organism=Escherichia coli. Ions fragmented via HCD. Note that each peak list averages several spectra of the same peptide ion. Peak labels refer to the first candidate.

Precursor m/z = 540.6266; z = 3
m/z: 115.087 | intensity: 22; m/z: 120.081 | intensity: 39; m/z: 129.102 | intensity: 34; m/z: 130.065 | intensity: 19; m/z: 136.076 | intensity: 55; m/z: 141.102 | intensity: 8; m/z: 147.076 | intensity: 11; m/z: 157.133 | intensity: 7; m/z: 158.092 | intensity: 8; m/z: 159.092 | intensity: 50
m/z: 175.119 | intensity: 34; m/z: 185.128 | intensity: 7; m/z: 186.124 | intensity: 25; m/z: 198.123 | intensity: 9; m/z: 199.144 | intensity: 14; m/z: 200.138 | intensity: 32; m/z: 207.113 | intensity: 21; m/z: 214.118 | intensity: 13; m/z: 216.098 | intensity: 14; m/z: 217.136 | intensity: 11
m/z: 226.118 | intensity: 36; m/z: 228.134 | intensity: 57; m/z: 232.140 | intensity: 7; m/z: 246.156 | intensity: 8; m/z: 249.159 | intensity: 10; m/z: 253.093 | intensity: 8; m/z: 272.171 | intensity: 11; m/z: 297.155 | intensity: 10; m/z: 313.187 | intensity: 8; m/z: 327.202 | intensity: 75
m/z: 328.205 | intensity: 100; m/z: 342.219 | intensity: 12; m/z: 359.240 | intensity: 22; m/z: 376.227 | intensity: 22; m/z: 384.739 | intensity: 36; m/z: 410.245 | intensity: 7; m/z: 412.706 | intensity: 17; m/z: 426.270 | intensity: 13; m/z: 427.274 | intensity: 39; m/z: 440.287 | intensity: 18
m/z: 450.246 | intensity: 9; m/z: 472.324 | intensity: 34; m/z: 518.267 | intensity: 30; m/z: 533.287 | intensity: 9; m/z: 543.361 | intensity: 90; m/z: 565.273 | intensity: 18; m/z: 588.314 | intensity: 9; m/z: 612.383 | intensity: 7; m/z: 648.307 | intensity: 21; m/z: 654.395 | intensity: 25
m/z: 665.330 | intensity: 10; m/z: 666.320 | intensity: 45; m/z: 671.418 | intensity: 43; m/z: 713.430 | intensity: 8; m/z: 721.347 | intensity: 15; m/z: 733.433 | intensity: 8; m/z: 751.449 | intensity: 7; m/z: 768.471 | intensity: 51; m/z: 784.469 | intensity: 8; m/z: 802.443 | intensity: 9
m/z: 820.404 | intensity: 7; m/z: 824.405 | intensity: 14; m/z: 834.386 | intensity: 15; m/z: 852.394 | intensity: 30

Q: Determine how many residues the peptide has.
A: 14 residues.

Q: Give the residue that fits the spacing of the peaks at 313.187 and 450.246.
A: The step is 137.059; histidine (H) has residue mass 137.059 and matches it.

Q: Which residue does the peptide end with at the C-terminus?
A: R (arginine).

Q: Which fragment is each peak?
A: y1+ at 175.119, y2+ at 246.156, y3+ at 359.240, y4+ at 472.324, y5+ at 543.361, y6+ at 671.418, y7+ at 768.471, y7++ at 384.739, b2+ at 214.118, b3+ at 313.187, b4+ at 450.246, b5+ at 565.273, b6+ at 666.320, b7+ at 852.394, y1-NH3+ at 158.092, y6-NH3+ at 654.395, y7-NH3+ at 751.449, y7-NH3++ at 376.227, b6-H2O+ at 648.307, b7-H2O+ at 834.386, a2+ at 186.124, a7+ at 824.405, internal-AL-CO at 157.133, internal-AL at 185.128, internal-PQ-CO at 198.123, internal-VV at 199.144, internal-PQ at 226.118, internal-HD at 253.093, internal-PQA at 297.155, internal-PQAL at 410.245, internal-QALI at 426.270, immonium W at 159.092

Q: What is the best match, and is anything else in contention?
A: [Carbamidomethyl]-GVVHDTWPQALIAR (confidence 0.95)